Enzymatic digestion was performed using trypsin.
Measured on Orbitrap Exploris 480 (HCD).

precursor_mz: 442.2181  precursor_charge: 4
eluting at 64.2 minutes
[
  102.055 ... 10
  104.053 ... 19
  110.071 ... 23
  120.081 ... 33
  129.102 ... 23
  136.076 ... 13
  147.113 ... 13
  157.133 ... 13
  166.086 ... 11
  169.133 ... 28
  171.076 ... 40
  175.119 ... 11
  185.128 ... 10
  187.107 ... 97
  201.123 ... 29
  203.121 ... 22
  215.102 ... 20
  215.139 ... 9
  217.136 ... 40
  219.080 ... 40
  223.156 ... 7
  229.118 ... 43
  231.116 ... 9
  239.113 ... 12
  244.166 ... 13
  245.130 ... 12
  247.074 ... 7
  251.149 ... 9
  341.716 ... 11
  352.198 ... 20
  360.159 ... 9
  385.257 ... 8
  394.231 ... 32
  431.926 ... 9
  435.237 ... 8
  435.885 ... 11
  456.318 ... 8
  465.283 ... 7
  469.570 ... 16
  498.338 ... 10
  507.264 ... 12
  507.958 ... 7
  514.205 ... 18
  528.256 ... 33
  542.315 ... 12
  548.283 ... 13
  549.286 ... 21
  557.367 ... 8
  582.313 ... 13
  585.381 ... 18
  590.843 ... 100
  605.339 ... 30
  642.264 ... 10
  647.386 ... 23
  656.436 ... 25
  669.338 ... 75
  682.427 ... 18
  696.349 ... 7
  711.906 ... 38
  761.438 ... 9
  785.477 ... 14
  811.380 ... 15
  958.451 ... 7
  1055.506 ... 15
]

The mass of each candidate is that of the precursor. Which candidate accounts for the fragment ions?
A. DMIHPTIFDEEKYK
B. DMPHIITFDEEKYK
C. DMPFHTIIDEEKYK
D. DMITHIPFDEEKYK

Choice D (DMITHIPFDEEKYK). b and y ions that find a matching peak: 8 for A, 6 for B, 5 for C and 11 for D.

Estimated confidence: 99%
Fragment matches:
- 102.055: imm. E
- 104.053: imm. M
- 110.071: imm. H
- 120.081: imm. F
- 129.102: y1-H2O
- 136.076: imm. Y
- 147.113: y1
- 219.080: a2
- 247.074: b2
- 352.198: internal ITH
- 360.159: b3
- 435.885: y10^3
- 465.283: internal ITHI
- 469.570: y11^3
- 507.264: y12^3
- 528.256: y8^2
- 696.349: y5
- 811.380: y6
- 958.451: y7
- 1055.506: y8